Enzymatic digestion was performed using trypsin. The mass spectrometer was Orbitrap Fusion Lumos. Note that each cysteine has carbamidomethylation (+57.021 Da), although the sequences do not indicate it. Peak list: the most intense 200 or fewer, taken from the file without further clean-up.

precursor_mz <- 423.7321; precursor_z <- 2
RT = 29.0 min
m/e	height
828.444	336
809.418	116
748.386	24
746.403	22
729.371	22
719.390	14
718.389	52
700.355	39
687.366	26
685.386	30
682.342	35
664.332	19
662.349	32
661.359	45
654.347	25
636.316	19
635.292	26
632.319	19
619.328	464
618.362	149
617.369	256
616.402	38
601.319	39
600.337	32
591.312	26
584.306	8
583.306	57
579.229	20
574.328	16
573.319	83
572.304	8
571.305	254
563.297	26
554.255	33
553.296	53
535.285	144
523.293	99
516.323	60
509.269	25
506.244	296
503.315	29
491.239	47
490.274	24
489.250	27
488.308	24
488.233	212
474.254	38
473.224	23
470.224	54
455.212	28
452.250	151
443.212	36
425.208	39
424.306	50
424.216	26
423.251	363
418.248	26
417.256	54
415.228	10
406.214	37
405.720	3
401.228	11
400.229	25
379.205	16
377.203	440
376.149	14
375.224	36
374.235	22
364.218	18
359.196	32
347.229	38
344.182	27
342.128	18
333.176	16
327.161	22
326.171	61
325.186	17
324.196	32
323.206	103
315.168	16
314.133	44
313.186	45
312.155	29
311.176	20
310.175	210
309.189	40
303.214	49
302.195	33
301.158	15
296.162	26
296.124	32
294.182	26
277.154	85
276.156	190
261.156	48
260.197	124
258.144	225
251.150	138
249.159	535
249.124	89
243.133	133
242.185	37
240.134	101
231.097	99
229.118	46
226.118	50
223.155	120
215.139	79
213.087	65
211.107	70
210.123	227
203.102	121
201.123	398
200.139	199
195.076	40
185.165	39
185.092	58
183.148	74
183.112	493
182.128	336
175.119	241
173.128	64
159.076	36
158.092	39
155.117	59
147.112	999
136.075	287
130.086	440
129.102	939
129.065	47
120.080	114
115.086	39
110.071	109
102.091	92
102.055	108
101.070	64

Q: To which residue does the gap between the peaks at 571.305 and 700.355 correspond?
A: The gap amounts to 129.050; the matching residue is glutamate (E) at residue mass 129.043.

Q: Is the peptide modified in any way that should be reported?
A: No.

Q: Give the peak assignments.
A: y1 = 147.11, y2 = 276.16, y3 = 377.20, y4 = 506.24, y5 = 619.33, y6 = 718.39, b5 = 571.31, b6 = 700.36, y1-H2O = 129.10, y1-NH3 = 130.09, y2-H2O = 258.14, y3-H2O = 359.20, y4-H2O = 488.23, y5-H2O = 601.32, y5-H2O^2 = 301.16, b2-H2O = 210.12, b2-NH3 = 211.11, b3-H2O = 323.21, b3-NH3 = 324.20, b4-H2O = 452.25, b5-H2O = 553.30, b6-H2O = 682.34, a1 = 101.07, a2 = 200.14, int(LET-H2O) = 326.17, int(LET) = 344.18, int(LETE) = 473.22, imm(E) = 102.06, b5 13C = 572.30, y6 13C = 719.39

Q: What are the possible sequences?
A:
1) QVLETEK (confidence 90%)
2) QVIETEK (confidence 5%)
Leucine and isoleucine cannot be told apart here.

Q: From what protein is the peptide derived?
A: CHCH domain-containing protein (g.17533, A0A1B6GCQ6, Cuerna arida), residues 72 to 78 (not unique: other genes encoding it, 6).